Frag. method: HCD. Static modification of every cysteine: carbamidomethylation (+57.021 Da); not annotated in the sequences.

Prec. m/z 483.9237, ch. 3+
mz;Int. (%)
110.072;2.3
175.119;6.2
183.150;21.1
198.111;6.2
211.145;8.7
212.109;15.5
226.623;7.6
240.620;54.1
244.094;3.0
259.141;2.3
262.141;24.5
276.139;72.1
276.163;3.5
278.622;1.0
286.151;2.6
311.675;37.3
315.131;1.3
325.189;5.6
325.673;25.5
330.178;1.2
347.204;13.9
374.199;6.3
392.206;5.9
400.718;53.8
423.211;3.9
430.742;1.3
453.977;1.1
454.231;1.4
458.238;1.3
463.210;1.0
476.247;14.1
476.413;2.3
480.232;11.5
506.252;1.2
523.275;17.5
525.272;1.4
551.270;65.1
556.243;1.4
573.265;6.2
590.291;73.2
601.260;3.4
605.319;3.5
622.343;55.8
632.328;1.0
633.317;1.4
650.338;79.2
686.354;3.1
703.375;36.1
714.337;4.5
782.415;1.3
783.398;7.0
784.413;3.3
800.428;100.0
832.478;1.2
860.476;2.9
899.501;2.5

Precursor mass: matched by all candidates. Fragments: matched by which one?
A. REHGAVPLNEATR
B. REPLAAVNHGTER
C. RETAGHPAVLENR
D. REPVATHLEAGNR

A

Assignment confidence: confident
Annotation: Imm-H at 110.072, y1 at 175.119, internal PL-CO at 183.150, internal PL at 211.145, b3++ at 212.109, b4++ at 240.620, internal NE at 244.094, y2-NH3 at 259.141, b5++ at 276.139, b2 at 286.151, internal NEA at 315.131, internal PLN at 325.189, b6++ at 325.673, y3-NH3 at 330.178, y3 at 347.204, b7++ at 374.199, y7-NH3++ at 392.206, y7++ at 400.718, b3 at 423.211, b8++ at 430.742, internal PLNE at 454.231, y4-H2O at 458.238, b4-NH3 at 463.210, y4 at 476.247, b4 at 480.232, a5 at 523.275, b5 at 551.270, y5-NH3 at 573.265, y5 at 590.291, a6 at 622.343, b6-H2O at 632.328, b6-NH3 at 633.317, b6 at 650.338, y6-NH3 at 686.354, y6 at 703.375, y7-H2O at 782.415, y7-NH3 at 783.398, y7 at 800.428, a8 at 832.478, b8 at 860.476, y8 at 899.501